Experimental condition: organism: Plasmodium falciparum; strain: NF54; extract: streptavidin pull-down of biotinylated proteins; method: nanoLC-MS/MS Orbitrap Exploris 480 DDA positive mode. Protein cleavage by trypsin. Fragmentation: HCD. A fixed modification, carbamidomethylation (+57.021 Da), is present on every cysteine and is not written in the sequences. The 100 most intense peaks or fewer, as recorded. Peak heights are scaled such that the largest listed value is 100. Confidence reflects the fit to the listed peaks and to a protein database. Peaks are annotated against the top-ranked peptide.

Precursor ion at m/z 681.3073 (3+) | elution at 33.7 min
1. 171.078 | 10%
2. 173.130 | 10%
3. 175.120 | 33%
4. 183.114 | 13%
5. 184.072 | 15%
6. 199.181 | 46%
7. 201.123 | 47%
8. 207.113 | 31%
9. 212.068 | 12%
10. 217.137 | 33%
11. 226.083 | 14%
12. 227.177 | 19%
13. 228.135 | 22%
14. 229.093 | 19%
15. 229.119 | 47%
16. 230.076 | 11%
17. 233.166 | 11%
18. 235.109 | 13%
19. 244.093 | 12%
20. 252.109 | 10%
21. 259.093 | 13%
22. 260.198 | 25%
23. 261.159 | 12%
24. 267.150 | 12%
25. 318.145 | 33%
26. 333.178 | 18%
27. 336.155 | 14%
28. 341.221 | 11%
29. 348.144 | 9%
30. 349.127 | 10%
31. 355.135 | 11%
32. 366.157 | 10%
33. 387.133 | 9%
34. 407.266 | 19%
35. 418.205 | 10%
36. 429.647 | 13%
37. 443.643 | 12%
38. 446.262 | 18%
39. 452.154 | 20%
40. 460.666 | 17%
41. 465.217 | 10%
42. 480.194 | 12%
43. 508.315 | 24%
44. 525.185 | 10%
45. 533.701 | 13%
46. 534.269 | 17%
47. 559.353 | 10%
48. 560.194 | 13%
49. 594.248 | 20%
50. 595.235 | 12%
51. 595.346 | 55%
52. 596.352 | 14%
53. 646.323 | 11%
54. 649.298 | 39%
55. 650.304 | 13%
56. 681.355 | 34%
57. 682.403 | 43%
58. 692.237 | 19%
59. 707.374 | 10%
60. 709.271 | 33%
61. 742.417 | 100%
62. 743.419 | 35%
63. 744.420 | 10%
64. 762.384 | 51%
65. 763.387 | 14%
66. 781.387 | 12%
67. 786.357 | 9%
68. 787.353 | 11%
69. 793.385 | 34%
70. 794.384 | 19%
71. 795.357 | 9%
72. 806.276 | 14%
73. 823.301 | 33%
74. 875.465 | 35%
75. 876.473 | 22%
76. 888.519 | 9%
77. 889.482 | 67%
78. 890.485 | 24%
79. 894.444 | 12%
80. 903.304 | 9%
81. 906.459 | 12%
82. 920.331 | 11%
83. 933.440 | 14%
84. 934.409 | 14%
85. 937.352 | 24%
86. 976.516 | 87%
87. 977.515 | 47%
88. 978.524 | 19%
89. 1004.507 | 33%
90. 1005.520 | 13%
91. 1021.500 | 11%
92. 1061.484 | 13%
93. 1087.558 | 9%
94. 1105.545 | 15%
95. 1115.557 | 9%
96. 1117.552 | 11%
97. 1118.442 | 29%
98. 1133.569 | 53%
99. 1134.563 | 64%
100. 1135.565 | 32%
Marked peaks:
y2	260.198
y3	407.266
y4	508.315
y5	595.346
y6	742.417
y7	889.482
y8	976.516
y9	1105.545
b2	229.093
b3	366.157
b4	480.194
b6	709.271
b6^2+	355.135
b7	823.301
b8	937.352
b9^2+	533.701
y9-18	1087.558
b2-17	212.068
b3-18	348.144
b3-17	349.127
b6-17	692.237
b7-17	806.276
b8-17	920.331
b8-17^2+	460.666
b9-17^2+	525.185
FST-18 internal	318.145
FST internal	336.155
y5 iso1	596.352
y6 iso1	743.419
y6 iso2	744.420
y7 iso1	890.485
y8 iso1	977.515
y8 iso2	978.524
Rank 1: NNHNNDNNESFFSTFIK
Certainty: near certain
Not ruled out: -
Calculated mass: 2040.8926 Da; Share of listed intensity explained: 39%; Bonds covered: 13 of 16; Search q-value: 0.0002
Further peaks fit a co-eluting peptide: IINNLFDINER (2+), giving y1 175.120, b2 227.177, b3 341.221, y3 418.205, y6 793.385, y9 1134.563